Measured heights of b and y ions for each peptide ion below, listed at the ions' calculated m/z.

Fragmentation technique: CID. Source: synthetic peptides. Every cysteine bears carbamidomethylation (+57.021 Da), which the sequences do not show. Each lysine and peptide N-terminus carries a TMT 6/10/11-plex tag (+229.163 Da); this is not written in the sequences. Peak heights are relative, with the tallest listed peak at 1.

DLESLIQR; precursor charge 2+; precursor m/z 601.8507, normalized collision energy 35
175.119;0.145 <y1>
303.178;0.048 <y2>
345.197;0.621 <b1>
373.214;0.032 <y6²⁺>
416.262;0.073 <y3>
429.756;0.032 <y7²⁺>
458.281;0.185 <b2>
529.346;0.097 <y4>
587.324;1.000 <b3>
616.378;0.807 <y5>
674.356;0.331 <b4>
745.420;0.258 <y6>
787.440;0.791 <b5>
858.504;0.677 <y7>
900.524;0.758 <b6>
1028.583;0.484 <b7>

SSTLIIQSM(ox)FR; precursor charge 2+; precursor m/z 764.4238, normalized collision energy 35
317.202;0.130 <b1>
322.187;0.060 <y2>
404.234;0.100 <b2>
455.744;0.010 <y7²⁺>
469.223;0.020 <y3>
505.282;0.210 <b3>
556.255;0.090 <y4>
562.810;0.010 <y9²⁺>
606.326;0.020 <y10²⁺>
618.366;0.460 <b4>
684.313;0.200 <y5>
731.450;1.000 <b5>
797.397;0.210 <y6>
844.534;0.420 <b6>
910.482;0.190 <y7>
972.593;0.290 <b7>
1023.566;0.120 <y8>
1059.625;0.130 <b8>
1124.613;0.100 <y9>
1206.660;0.040 <b9>
1211.645;0.080 <y10>
1353.729;0.070 <b10>

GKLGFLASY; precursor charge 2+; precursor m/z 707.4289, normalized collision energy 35
269.113;0.020 <y2>
407.781;0.080 <b4²⁺>
481.315;0.410 <b5²⁺>
537.857;0.710 <b6²⁺>
573.376;1.000 <b7²⁺>
616.892;0.660 <b8²⁺>
644.450;0.030 <b2>
757.534;0.030 <b3>
814.555;0.020 <b4>
961.624;0.050 <b5>
1074.708;0.040 <b6>
1145.745;0.020 <b7>

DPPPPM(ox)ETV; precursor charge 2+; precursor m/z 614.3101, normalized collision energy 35
219.134;0.100 <y2>
345.197;1.000 <b1>
348.177;0.100 <y3>
442.250;0.100 <b2>
539.303;0.150 <b3>
592.265;0.200 <y5>
636.355;0.150 <b4>
689.317;0.100 <y6>
786.370;0.050 <y7>
880.444;0.400 <b6>
883.423;0.900 <y8>
1009.486;0.350 <b7>

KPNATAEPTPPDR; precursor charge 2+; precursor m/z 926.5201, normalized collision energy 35
484.251;0.100 <y4>
521.326;0.020 <b6²⁺>
585.848;0.130 <b7²⁺>
587.428;0.770 <b1>
634.374;0.020 <b8²⁺>
682.352;0.580 <y6>
684.481;0.050 <b2>
798.524;0.050 <b3>
811.394;0.030 <y7>
839.464;0.070 <b12²⁺>
869.561;0.050 <b4>
882.432;0.070 <y8>
970.609;0.070 <b5>
983.479;0.050 <y9>
1041.646;0.100 <b6>
1054.516;0.040 <y10>
1168.559;0.010 <y11>
1170.688;0.650 <b7>
1265.612;1.000 <y12>
1267.741;0.050 <b8>
1368.789;0.140 <b9>
1677.921;0.170 <b12>

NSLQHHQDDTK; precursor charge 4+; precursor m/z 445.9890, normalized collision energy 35
239.165;0.062 <y2²⁺>
296.679;0.031 <y3²⁺>
316.173;0.015 <b6³⁺>
358.860;0.138 <b7³⁺>
370.523;0.031 <y7³⁺>
376.276;0.631 <y1>
397.202;0.800 <b8³⁺>
405.227;0.062 <b5²⁺>
413.209;0.077 <y8³⁺>
418.222;0.123 <y5²⁺>
431.245;0.261 <b2>
435.544;1.000 <b9³⁺>
469.227;0.323 <b10³⁺>
473.756;0.231 <b6²⁺>
477.323;0.415 <y2>
479.914;0.031 <y10³⁺>
486.751;0.092 <y6²⁺>
537.786;0.092 <b7²⁺>
544.329;0.077 <b3>
555.281;0.323 <y7²⁺>
592.350;0.185 <y3>
595.299;0.138 <b8²⁺>
619.310;0.031 <y8²⁺>
652.813;0.338 <b9²⁺>
672.388;0.031 <b4>
675.852;0.031 <y9²⁺>
707.377;0.046 <y4>
809.447;0.046 <b5>

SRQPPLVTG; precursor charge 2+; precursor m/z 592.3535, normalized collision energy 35
177.087;0.040 <y2>
276.155;0.020 <y3>
317.202;0.020 <b1>
349.711;0.040 <b4²⁺>
398.237;0.160 <b5²⁺>
454.779;1.000 <b6²⁺>
473.303;0.190 <b2>
486.292;0.030 <y5>
504.314;1.000 <b7²⁺>
554.837;0.810 <b8²⁺>
583.345;0.700 <y6>
601.362;0.150 <b3>
698.415;0.020 <b4>
711.404;0.010 <y7>
867.505;0.030 <y8>
908.552;0.270 <b6>
1007.620;0.230 <b7>

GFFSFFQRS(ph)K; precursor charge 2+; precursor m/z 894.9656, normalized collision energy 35
287.192;0.060 <b1>
376.276;0.710 <y1>
434.260;0.210 <b2>
487.755;0.040 <y5²⁺>
543.274;0.100 <y2>
561.289;0.030 <y6²⁺>
581.328;0.280 <b3>
604.805;0.050 <y7²⁺>
623.832;0.070 <b8²⁺>
668.361;0.300 <b4>
678.339;0.100 <y8²⁺>
699.375;0.160 <y3>
707.331;1.000 <b9²⁺>
751.873;0.180 <y9²⁺>
815.429;0.640 <b5>
827.434;0.200 <y4>
962.497;0.280 <b6>
974.502;0.160 <y5>
1090.556;0.240 <b7>
1121.571;0.130 <y6>
1208.603;0.150 <y7>
1246.657;0.340 <b8>
1355.671;0.110 <y8>
1413.655;0.060 <b9>
1502.740;0.050 <y9>

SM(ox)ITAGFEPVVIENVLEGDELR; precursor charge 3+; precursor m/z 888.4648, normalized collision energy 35
288.203;0.089 <y2>
416.214;0.054 <y7²⁺>
417.246;0.143 <y3>
464.238;0.089 <b2>
465.748;0.036 <y8²⁺>
532.273;0.214 <y4>
577.322;0.089 <b3>
587.291;0.054 <y10²⁺>
589.294;1.000 <y5>
643.833;0.125 <y11²⁺>
678.369;0.143 <b4>
693.367;0.089 <y12²⁺>
718.337;0.625 <y6>
742.901;0.054 <y13²⁺>
749.406;0.321 <b5>
791.428;0.071 <y14²⁺>
806.428;0.054 <b6>
831.421;0.678 <y7>
855.949;0.625 <y15²⁺>
929.483;0.125 <y16²⁺>
930.489;0.107 <y8>
953.496;0.268 <b7>
993.513;0.143 <y18²⁺>
1044.532;0.321 <y9>
1082.539;0.536 <b8>
1173.575;0.196 <y10>
1174.096;0.125 <y21²⁺>
1179.592;0.054 <b9>
1278.660;0.125 <b10>
1286.659;0.143 <y11>
1377.729;0.125 <b11>
1385.727;0.018 <y12>
1490.813;0.107 <b12>
1619.855;0.125 <b13>
1832.967;0.018 <b15>

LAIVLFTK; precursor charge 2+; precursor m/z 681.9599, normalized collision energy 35
343.254;0.360 <b1>
376.276;0.340 <y1>
414.291;0.600 <b2>
477.323;0.480 <y2>
527.375;1.000 <b3>
624.392;0.930 <y3>
626.444;0.980 <b4>
737.476;0.940 <y4>
739.528;0.730 <b5>
836.544;0.900 <y5>
886.596;0.260 <b6>
949.628;0.490 <y6>
987.644;0.160 <b7>
1020.665;0.570 <y7>

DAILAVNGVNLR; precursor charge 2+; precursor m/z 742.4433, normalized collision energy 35
288.203;0.030 <y2>
345.197;0.540 <b1>
386.227;0.020 <y7²⁺>
402.246;0.040 <y3>
416.234;0.610 <b2>
501.314;0.220 <y4>
529.318;0.800 <b3>
558.336;0.270 <y5>
642.402;0.640 <b4>
672.379;0.310 <y6>
713.440;0.690 <b5>
771.447;0.360 <y7>
812.508;0.410 <b6>
842.484;0.720 <y8>
926.551;0.170 <b7>
955.568;1.000 <y9>
983.572;0.150 <b8>
1068.652;0.370 <y10>
1082.641;0.160 <b9>
1139.690;0.530 <y11>
1196.684;0.110 <b10>
1309.768;0.130 <b11>

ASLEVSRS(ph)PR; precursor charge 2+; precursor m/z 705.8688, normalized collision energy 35
272.172;1.000 <y2>
301.207;0.180 <b1>
341.655;0.140 <y5²⁺>
388.239;0.150 <b2>
439.170;0.180 <y3>
486.787;0.060 <b7²⁺>
501.323;0.250 <b3>
512.253;0.050 <y8²⁺>
555.769;0.090 <y9²⁺>
570.287;0.140 <b8²⁺>
595.271;0.180 <y4>
618.813;0.330 <b9²⁺>
630.366;0.730 <b4>
682.303;0.430 <y5>
729.434;0.290 <b5>
781.372;0.350 <y6>
816.466;0.150 <b6>
910.414;0.110 <y7>
972.568;0.460 <b7>
1023.498;0.070 <y8>
1110.530;0.120 <y9>
1139.566;0.150 <b8>
1236.619;0.040 <b9>